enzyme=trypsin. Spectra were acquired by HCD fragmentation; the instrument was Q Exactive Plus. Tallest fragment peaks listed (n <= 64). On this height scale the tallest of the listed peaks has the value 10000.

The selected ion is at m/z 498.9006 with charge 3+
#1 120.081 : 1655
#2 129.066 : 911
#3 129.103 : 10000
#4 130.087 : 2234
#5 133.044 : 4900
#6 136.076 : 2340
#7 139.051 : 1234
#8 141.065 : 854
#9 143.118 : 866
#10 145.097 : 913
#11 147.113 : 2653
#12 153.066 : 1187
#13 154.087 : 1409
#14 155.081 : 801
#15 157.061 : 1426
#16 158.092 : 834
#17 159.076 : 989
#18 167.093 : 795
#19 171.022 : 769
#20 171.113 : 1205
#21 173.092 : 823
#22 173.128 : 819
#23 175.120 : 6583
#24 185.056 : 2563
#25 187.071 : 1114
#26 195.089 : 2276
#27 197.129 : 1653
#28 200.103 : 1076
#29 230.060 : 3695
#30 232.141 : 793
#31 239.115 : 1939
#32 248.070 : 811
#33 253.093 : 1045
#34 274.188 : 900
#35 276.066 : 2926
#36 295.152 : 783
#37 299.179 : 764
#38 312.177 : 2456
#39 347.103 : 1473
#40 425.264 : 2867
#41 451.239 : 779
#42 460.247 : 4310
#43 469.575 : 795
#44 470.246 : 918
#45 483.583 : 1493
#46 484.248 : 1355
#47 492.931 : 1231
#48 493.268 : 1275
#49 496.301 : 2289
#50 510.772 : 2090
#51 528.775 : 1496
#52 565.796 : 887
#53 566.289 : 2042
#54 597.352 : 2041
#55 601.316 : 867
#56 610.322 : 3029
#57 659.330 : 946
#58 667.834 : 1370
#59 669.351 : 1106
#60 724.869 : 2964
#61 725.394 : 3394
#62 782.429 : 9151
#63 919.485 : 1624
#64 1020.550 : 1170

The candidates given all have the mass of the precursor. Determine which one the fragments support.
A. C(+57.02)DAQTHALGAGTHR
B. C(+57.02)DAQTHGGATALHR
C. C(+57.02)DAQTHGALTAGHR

C(+57.02)DAQTHGGATALHR (B).

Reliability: confident, 99%
What each peak is: 129.066 = GA internal | 133.044 = a1 | 145.097 = AT-CO internal | 155.081 = AT-H2O internal | 158.092 = y1-NH3 | 159.076 = DA-CO internal | 167.093 = HG-CO internal | 173.092 = AT internal | 175.120 = y1 | 187.071 = DA internal | 195.089 = HG internal | 200.103 = AQ internal | 239.115 = TH internal | 248.070 = a2 | 276.066 = b2 | 295.152 = y2-NH3 | 299.179 = y5^2 | 312.177 = y2 | 347.103 = b3 | 425.264 = y3 | 451.239 = y9-H2O^2 | 460.247 = y9^2 | 496.301 = y4 | 510.772 = y10^2 | 565.796 = y11-H2O^2 | 566.289 = y11-NH3^2 | 597.352 = y5 | 601.316 = y12-H2O^2 | 610.322 = y12^2 | 667.834 = y13^2 | 782.429 = y8 | 919.485 = y9